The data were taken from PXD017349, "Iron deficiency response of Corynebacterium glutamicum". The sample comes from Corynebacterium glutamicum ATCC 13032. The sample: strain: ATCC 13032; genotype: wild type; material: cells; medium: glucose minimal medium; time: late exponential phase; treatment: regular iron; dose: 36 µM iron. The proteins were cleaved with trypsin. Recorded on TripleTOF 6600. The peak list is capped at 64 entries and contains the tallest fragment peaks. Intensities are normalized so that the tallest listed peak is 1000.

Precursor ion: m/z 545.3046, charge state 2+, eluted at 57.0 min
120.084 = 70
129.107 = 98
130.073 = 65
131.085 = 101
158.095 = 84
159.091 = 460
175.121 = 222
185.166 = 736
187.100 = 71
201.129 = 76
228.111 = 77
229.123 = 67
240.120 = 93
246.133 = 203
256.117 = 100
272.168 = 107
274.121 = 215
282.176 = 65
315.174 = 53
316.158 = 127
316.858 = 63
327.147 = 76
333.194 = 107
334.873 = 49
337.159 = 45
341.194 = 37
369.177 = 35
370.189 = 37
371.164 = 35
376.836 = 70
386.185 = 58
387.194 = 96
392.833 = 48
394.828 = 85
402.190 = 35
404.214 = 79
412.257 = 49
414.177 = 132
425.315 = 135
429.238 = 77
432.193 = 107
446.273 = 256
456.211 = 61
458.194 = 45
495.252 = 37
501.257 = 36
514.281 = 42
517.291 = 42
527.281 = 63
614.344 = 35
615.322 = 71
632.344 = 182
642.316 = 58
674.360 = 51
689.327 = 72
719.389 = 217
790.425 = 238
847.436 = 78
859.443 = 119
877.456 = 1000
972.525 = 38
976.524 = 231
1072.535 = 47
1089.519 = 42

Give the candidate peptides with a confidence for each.
IVSASWLSAR (0.99)

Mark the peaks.
175.12 y1+, 333.19 y3+, 446.27 y4+, 632.34 y5+, 719.39 y6+, 790.43 y7+, 877.46 y8+, 976.52 y9+, 158.10 y1-NH3+, 315.17 y3-H2O+, 316.16 y3-NH3+, 614.34 y5-H2O+, 615.32 y5-NH3+, 387.19 y7-NH3++, 859.44 y8-H2O+, 282.18 b3-H2O+, 185.17 a2+, 274.12 internal SW, 432.19 internal SASW, 159.09 W immonium